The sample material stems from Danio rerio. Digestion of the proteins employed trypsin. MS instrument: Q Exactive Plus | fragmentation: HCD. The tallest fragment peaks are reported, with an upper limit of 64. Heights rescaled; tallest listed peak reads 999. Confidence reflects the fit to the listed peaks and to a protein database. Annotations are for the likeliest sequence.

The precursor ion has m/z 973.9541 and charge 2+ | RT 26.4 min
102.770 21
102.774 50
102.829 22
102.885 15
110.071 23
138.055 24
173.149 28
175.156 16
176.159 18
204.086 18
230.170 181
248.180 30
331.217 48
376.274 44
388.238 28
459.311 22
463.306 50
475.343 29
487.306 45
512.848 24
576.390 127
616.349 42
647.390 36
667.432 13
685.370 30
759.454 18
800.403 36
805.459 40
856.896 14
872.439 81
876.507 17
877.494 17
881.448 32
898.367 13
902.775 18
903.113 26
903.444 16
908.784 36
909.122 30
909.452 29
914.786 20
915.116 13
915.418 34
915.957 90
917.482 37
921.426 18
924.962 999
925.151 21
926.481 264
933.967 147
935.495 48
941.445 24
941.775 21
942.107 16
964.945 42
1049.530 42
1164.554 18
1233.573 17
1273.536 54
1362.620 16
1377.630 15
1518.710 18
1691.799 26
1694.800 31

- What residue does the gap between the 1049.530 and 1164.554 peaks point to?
  The gap comes to 115.024. The residue that fits is aspartate (D), residue mass 115.027.

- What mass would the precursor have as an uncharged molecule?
  1945.894 Da, found by subtracting 1.00728 from the m/z and multiplying the difference by 2.

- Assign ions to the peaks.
  463.306 = y(2) +K(+229.16)S, 576.390 = y(3) +L, 805.459 = y(5) +ND, 1049.530 = y(7) +DE, 1164.554 = y(8) +D, 331.217 = b(1) +(+229.16)-T, 388.238 = b(2) +G, 487.306 = b(3) +V, 616.349 = b(4) +E, 898.367 = b(6) +S(+79.97)D, 921.426 = b(12)++, 917.482 = y(6)-NH3, 1233.573 = y(9)-H3PO4, 1362.620 = y(10)-H3PO4, 1518.710 = y(12)-H3PO4, 685.370 = b(5)-H3PO4, 800.403 = b(6)-H3PO4, 915.418 = b(7)-H3PO4, 1273.536 = b(10)-H3PO4, 872.439 = b(12)-H3PO4++, 459.311 = a(3), 924.962 = p-H3PO4++, 964.945 = p-H2O++, 230.170 = intact tag

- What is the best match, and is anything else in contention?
  (+229.16)-TGVES(+79.97)DDENDLK(+229.16)S
Probability: 0.99
Next best: none found